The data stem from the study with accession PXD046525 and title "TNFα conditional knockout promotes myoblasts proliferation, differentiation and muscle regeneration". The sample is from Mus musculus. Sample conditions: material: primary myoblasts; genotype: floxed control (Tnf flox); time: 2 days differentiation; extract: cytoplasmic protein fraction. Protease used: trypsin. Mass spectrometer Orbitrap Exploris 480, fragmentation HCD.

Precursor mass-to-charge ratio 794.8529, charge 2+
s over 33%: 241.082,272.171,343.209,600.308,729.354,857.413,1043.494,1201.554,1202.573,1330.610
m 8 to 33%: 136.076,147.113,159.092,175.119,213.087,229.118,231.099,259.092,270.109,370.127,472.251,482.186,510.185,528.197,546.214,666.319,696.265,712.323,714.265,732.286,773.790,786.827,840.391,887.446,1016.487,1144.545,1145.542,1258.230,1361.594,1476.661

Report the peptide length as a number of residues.
The peptide has 13 residues.

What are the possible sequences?
EEEGTWQEQEAPR
Reliability: 0.90

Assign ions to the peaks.
857.413 -> y7+, 1043.494 -> y8+, 729.354 -> y6+, 272.171 -> y2+, 343.209 -> y3+, 1201.554 -> y10+, 600.308 -> y5+, 1330.610 -> y11+, 241.082 -> b2-H2O+, 1145.542 -> y9+ 13C, 259.092 -> b2+, 231.099 -> a2+, 1144.545 -> y9+, 840.391 -> y7-NH3+, 159.092 -> W immonium, 528.197 -> b5-H2O+, 175.119 -> y1+, 472.251 -> y4+, 370.127 -> b3-H2O+, 714.265 -> b6-H2O+, 712.323 -> y6-NH3+, 732.286 -> b6+, 546.214 -> b5+

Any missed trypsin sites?
No missed cleavages.

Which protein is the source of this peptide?
[F-actin]-monooxygenase MICAL2 (Mical2, Q8BML1), residues 1068 to 1080.

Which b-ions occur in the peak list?
b2, b5 and b6.